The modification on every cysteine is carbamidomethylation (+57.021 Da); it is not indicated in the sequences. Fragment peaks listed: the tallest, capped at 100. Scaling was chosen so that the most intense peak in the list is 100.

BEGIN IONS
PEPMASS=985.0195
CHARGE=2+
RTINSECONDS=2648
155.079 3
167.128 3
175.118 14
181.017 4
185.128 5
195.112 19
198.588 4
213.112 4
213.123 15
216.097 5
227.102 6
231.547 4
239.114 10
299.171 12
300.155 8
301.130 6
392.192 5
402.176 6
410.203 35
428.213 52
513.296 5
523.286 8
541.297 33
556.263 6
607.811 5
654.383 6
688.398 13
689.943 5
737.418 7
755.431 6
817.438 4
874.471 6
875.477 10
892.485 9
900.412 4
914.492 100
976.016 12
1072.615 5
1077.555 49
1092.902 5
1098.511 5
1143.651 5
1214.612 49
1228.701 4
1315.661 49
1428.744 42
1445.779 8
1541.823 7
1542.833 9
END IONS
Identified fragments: 175.12 y1; 185.13 a2; 195.11 b2-18; 213.12 b2; 216.10 internal SQ; 227.10 internal PE; 239.11 internal TH; 300.16 b3; 301.13 internal HY; 402.18 internal THY; 410.20 b4-18; 428.21 b4; 523.29 b5-18; 541.30 b5; 556.26 internal PETVE; 607.81 y10^2; 654.38 b6; 688.40 y6; 737.42 b7-18; 755.43 b7; 817.44 y7; 874.47 b8-18; 892.49 b8; 914.49 y8; 976.02 prec-18^2; 1077.56 y9; 1214.61 y10; 1315.66 y11; 1428.74 y12; 1541.82 y13; 1542.83 y13 isotope
Call: [Acetyl]-IGSQILTHYPETVEIAR
Certainty: 85%
Monoisotopic mass: 1968.0316 Da
Cleavages seen: 11 of 16
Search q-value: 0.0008
Protein: Mg-chelatase subunit ChlI-like protein (Fjoh_4336, A5FBS5)
Protein's organism: Flavobacterium johnsoniae
Observed mass: 1968.024 Da
Residues whose order the peaks leave open: I1-G2, T12-A16

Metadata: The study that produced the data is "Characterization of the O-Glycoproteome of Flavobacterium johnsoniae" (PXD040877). The biological material was derived from Flavobacterium johnsoniae UW101. Sample details: strain: UW101; extract: SDS-PAGE gel bands, trypsin digest. Protease for the digest: trypsin. Note that the instrument was Orbitrap Fusion Lumos.